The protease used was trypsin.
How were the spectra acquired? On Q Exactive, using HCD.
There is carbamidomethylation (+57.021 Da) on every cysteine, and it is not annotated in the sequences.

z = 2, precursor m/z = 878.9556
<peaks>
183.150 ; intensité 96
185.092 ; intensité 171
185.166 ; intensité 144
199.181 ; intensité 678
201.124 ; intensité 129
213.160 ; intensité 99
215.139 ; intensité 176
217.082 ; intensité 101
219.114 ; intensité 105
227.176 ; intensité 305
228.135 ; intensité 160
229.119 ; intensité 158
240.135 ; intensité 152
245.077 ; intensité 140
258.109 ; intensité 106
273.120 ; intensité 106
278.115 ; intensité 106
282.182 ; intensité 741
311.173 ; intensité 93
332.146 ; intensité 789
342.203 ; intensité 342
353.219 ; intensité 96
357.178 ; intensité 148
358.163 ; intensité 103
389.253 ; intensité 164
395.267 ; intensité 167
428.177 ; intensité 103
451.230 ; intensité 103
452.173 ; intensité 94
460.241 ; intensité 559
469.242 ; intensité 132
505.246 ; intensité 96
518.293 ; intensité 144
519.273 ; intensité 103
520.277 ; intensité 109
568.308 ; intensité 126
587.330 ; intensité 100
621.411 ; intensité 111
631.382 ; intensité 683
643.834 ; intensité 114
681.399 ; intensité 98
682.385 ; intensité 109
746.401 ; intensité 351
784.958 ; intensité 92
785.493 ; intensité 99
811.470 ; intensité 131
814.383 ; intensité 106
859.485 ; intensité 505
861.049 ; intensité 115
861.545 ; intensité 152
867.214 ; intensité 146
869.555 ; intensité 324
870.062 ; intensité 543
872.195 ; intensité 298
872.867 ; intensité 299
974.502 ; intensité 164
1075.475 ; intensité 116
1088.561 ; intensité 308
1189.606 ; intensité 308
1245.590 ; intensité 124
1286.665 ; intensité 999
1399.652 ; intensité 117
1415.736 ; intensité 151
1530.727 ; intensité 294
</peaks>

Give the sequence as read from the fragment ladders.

Precursor at m/z 878.9556 and 2+, hence neutral mass 1755.897 Da.

y ladder, read from the C-terminal end, beginning with water plus a proton (19.018):
y 389.253: +370.235 = unidentified residues
y 518.293: +129.040 = E
y 631.382: +113.089 = L/I
y 746.401: +115.019 = D
y 859.485: +113.084 = L/I
y 974.502: +115.017 = D
y 1088.561: +114.059 = N
y 1189.606: +101.045 = T
y 1286.665: +97.059 = P
y 1530.727: +244.062 = a gap that may be D + E (this step gives no order)
From the final y ion to the whole peptide (MH+): 226.18 = maybe L/I + L/I

b ladder, starting at 1.007 for a proton, read from the N-terminus:
b2 227.176: +226.169 = maybe L/I + L/I
b3 342.203: +115.027 = D
b5 568.308: +226.105 = a gap that may be E + P (this step gives no order)

Between the cleavages of b 342.203 and y 1286.665, by the precursor mass: 129.04 = E

These steps get as far as [gap 226.169]DEPTNDLDLE[gap 370.235], leaving the gaps open. L stands for leucine or isoleucine, which have the same mass.

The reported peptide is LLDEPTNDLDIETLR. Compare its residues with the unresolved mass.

LL weighs 226.168, for the gap of 226.169.
TLR weighs 370.233, for the gap of 370.235.
Whole peptide: calculated 1755.889 Da, measured 1755.897.

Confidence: 0.99
Annotation:
  389.253 y3
  518.293 y4
  631.382 y5
  746.401 y6
  859.485 y7
  974.502 y8
  1088.561 y9
  1189.606 y10
  1286.665 y11
  643.834 y11++
  1530.727 y13
  227.176 b2
  342.203 b3
  568.308 b5
  199.181 a2
  358.163 int(LDE)
  428.177 int(PTND)